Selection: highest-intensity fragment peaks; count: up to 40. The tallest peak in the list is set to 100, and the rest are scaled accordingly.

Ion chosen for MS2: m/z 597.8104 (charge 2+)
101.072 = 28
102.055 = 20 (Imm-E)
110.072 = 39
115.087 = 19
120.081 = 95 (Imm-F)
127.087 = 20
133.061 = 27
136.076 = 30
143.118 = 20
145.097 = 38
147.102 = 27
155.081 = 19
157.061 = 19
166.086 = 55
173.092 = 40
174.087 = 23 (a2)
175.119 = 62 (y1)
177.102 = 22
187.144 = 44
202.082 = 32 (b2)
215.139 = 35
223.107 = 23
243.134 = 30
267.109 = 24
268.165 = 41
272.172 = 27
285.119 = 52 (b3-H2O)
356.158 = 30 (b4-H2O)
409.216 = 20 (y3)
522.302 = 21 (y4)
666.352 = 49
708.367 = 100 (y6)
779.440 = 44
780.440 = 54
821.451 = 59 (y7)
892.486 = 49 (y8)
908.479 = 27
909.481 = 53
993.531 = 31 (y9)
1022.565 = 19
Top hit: NSTAIGEIFSR
Conf.: 0.99
PTMs: none; Chemical formula: C51H83N15O18; Calculated mass: 1193.6041 Da; Precursor mass error: +1.8 ppm; Matched intensity: 40%; Cleavages seen: 7 of 10; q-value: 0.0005; Observed mass: 1193.606 Da; Termini: one end was not made by the enzyme; Residues whose order the peaks leave open: N1-S2, G6-E7, F9-S10

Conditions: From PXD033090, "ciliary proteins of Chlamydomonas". Taxonomy: Chlamydomonas reinhardtii. Conditions of this sample: strain: 21gr (CC-1690, mt+); genotype: wild type; material: cilia. Proteins were proteolysed with trypsin. Setup: Q Exactive HF, HCD.